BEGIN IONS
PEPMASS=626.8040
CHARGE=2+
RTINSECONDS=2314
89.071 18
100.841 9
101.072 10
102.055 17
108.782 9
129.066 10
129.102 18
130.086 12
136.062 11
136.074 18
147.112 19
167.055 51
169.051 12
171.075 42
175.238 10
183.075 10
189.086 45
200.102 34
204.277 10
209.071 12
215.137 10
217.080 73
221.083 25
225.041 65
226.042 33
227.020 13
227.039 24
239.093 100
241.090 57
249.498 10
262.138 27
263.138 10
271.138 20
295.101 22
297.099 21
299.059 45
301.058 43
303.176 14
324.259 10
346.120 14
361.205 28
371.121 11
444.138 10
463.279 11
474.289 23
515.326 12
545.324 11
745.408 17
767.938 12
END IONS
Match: TDEYAQAIVDK
Assignment confidence: 0.99
Modified residues: none
Bonds covered: 7 of 10
Protein match: Isocitrate dehydrogenase [NAD] catalytic subunit 5, mitochondrial (IDH, A0A0K2GFJ5)
Species: Nitrospira moscoviensis
Measured neutral mass: 1251.593 Da
Fragment annotation: 147.112 y1+ +K; 262.138 y2+ +D; 361.205 y3+ +V; 474.289 y4+ +I; 545.324 y5+ +A; 217.080 b2+ +TD; 346.120 b3+ +E; 129.102 y1-H2O+; 130.086 y1-NH3+; 189.086 a2+; 271.138 int AQA; 102.055 immonium E; 136.074 immonium Y

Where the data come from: Sample species: Nitrospira moscoviensis. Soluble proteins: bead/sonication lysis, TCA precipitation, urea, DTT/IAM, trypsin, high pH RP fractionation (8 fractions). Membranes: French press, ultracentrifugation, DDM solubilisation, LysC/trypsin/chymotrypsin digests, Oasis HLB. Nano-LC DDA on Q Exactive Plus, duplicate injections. Recorded for this sample: run type: fraction series; strain: M-1; genome: NZ_CP011801.1; material: cells; medium: NOB mineral salts medium with nitrite; setting: membrane bioreactor, steady state; extract: soluble protein fraction, high pH reversed-phase fractionated; fraction: high pH fraction 1. Digestion enzyme: trypsin.